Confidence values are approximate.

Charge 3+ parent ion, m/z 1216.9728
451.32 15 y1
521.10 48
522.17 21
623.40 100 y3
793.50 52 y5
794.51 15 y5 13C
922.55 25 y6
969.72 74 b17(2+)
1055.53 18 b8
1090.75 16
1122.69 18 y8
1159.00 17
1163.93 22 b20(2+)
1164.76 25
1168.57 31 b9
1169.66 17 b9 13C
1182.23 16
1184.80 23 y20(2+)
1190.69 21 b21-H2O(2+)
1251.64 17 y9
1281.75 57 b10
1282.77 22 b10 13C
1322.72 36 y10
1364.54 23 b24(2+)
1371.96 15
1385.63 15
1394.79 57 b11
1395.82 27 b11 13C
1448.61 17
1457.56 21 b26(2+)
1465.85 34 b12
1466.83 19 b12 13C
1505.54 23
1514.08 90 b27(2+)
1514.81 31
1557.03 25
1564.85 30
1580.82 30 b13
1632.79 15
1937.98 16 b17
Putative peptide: [+304.2071]-SSSTTDTALLLADGSNVYLLAEEAEGIGDK[+304.2071]
Probability correct: 90%
PTMs: a TMTpro tag on the N-terminus and a TMTpro tag on K30 | Chemical formula: C145[13C]14H260N34[15N]4O58 | Theoretical neutral mass: 3647.8915 Da | Mass error: +1.4 ppm | Bond coverage: 15 of 29 | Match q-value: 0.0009 | From protein: Transmembrane and coiled-coil domains protein 2 (TMCC2, O75069) | Residues: 220-249 | Protein's organism: Homo sapiens | Order not shown by the fragments: S1-A8, G14-V17, Y18-L20, E23-A24, G28-D29

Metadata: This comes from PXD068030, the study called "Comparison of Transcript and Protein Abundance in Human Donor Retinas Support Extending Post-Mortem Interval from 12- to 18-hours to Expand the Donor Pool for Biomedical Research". Sample organism: Homo sapiens. Experimental condition: material: retina (macular punch inferior to fovea); mixed in multiplex: post-mortem interval 12 h and 18 h, 7 donors; fraction: high pH fraction 22% acetonitrile. The protease used was trypsin. Precursors were fragmented using CID; instrument: Orbitrap Eclipse. Fragment masses are of low resolution, good to about 0.5 m/z.